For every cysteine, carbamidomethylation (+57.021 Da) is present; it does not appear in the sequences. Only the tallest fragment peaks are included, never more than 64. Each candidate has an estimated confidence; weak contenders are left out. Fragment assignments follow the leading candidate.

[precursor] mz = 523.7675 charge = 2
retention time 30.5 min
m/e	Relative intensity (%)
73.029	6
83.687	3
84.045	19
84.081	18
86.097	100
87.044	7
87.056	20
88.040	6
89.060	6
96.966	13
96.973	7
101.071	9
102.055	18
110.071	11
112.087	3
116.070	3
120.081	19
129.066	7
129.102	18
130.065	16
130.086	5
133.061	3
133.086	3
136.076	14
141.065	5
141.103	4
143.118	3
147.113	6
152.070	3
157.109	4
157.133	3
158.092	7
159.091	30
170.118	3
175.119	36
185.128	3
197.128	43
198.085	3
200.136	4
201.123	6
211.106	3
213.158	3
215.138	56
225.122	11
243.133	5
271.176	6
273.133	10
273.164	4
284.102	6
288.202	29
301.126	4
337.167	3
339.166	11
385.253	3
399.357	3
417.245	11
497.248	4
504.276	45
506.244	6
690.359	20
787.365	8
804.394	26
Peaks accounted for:
175.119 y1 +R
288.202 y2 +L
417.245 y3 +E
504.276 y4 +S
690.359 y5 +W
804.394 y6 +N
243.133 b2 +EL
157.109 y1-H2O
158.092 y1-NH3
271.176 y2-NH3
337.167 y5-NH3^2
787.365 y6-NH3
225.122 b2-H2O
339.166 b3-H2O
102.055 a1
215.138 a2
84.045 imm E-H2O
86.097 imm L/I
87.056 imm N
112.087 imm R-NH3
159.091 imm W
Peptide call: ELNWSELR, secure, 99%
Modifications: none
Formula: C46H71N13O15
Error: +1.1 ppm
Cleavages seen: 6 of 7
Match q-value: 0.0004
From protein: Glycerol-3-phosphate dehydrogenase, mitochondrial (Gpd2, Q64521)
Protein positions: 580-587
Taxon: Mus musculus

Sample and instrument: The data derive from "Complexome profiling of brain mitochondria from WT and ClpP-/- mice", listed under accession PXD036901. The sample originates from Mus musculus. Sample details: run type: fraction series; material: brain mitochondria; genotype: Clpp knockout; extract: digitonin-solubilised mitochondrial complexes. Digestion of the proteins employed trypsin. Instrument used: Q Exactive. Fragmentation used: HCD.